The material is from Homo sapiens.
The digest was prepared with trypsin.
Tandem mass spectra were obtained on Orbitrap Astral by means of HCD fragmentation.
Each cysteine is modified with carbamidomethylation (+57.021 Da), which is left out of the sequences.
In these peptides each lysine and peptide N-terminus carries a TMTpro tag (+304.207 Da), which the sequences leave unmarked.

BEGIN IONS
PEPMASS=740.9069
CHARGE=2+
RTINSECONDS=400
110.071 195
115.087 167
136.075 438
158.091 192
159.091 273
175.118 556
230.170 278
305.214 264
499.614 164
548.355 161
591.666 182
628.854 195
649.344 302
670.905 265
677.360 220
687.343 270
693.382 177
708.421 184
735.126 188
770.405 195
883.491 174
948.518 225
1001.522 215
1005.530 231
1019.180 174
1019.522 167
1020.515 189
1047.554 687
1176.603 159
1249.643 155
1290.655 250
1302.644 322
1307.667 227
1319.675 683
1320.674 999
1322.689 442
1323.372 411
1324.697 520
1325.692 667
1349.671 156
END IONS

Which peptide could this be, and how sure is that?
EGGTWLGISTR (confidence 0.99)

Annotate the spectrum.
158.091 y1-NH3, 159.091 immonium W, 175.118 y1, 305.214 cleaved tag, 649.344 b4, 1005.530 b7, 1047.554 y10

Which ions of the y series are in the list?
y1 and y10.

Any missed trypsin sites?
No missed sites.